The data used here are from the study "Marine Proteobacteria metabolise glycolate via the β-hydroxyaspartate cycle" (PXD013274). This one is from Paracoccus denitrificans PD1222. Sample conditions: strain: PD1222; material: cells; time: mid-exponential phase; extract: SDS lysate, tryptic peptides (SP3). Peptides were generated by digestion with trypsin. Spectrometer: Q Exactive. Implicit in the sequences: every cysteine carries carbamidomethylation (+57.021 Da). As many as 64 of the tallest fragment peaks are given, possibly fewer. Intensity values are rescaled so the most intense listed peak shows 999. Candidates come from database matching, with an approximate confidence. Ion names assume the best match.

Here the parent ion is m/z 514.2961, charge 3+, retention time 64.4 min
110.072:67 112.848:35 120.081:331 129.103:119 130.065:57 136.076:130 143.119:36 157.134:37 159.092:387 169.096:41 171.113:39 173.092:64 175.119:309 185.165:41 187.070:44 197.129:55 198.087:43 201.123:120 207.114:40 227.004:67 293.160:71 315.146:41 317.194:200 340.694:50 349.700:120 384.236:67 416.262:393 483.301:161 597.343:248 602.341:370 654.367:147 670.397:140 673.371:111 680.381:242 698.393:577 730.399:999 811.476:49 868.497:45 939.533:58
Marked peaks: 175.119 -> y1 | 317.194 -> y3 | 416.262 -> y4 | 602.341 -> y5 | 673.371 -> y6 | 730.399 -> y7 | 384.236 -> b3 | 483.301 -> b4 | 597.343 -> b5 | 698.393 -> b6 | 349.700 -> b6++ | 811.476 -> b7 | 868.497 -> b8 | 939.533 -> b9 | 293.160 -> y5-NH3++ | 680.381 -> b6-H2O | 340.694 -> b6-H2O++ | 670.397 -> a6 | 143.119 -> int(LG-CO) | 171.113 -> int(LG) | 315.146 -> int(GAW) | 159.092 -> imm. W
Proposed sequence: RQVVNTLGAWVAAR
Chance of being right: 99%
Mods: none
Monoisotopic mass: 1539.8634 Da
Intensity explained: 77%
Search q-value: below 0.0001
Protein: 2,3-bisphosphoglycerate-independent phosphoglycerate mutase (gpmI, A1B4Z9)
Species: Paracoccus denitrificans
Precursor neutral mass: 1539.866 Da
Stretches of unproven order: R1-V3